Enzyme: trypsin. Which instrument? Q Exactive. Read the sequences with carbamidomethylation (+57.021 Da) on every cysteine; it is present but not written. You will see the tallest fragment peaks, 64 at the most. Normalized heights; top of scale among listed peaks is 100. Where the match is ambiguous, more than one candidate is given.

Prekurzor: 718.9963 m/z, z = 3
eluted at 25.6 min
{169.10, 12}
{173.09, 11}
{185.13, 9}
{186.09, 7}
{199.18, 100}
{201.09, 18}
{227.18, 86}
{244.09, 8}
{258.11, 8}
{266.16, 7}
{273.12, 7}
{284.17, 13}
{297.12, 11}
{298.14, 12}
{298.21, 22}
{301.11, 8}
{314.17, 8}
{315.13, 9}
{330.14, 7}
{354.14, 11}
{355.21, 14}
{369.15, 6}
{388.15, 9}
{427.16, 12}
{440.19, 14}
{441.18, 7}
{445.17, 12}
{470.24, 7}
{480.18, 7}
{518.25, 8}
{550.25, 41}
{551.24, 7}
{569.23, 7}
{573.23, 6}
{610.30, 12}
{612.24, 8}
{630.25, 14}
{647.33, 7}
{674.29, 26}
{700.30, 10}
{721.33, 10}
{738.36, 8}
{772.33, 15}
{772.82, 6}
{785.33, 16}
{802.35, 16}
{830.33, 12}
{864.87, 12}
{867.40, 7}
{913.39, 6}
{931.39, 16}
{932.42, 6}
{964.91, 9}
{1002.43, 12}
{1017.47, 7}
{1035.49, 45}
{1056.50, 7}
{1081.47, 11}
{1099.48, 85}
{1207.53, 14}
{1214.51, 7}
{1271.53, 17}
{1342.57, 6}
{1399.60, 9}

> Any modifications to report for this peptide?
Modified: yes (oxidation on M19).

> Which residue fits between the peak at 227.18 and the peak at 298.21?
Gap of 71.03 observed, consistent with residue mass 71.04 for alanine (A).

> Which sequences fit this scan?
ILAEGGAGSGAGDPAEQGM(+15.99)DAHK
Confidence in the match: firm, 99%

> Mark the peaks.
{"199.18": "a(2)+", "227.18": "b(2)+", "1099.48": "y(10)+", "1035.49": "y(10)-CH4SO+", "550.25": "y(10)++", "674.29": "y(6)+", "298.21": "b(3)+", "201.09": "internal AE", "1271.53": "y(12)+", "931.39": "y(8)+", "785.33": "y(7)-NH3+", "802.35": "y(7)+", "772.33": "y(16)++", "355.21": "y(3)+", "1207.53": "y(12)-CH4SO+", "284.17": "y(2)+", "864.87": "y(19)++", "610.30": "y(6)-CH4SO+", "169.10": "internal PA", "298.14": "internal PAE", "1002.43": "y(9)+", "173.09": "internal AE-CO", "297.12": "internal EQG-H2O", "1081.47": "y(10)-H2O+", "700.30": "y(14)++", "1399.60": "y(14)+", "315.13": "internal EQG", "964.91": "y(21)++", "185.13": "internal LA", "244.09": "internal EGG", "738.36": "y(7)-CH4SO+", "258.11": "internal EQ", "518.25": "y(10)-CH4SO++", "314.17": "internal LAE", "301.11": "internal GAGD", "867.40": "y(8)-CH4SO+", "470.24": "y(4)+", "1056.50": "b(13)+", "273.12": "internal GAGS", "266.16": "y(2)-H2O+", "1214.51": "y(11)+", "186.09": "internal QG", "1342.57": "y(13)+"}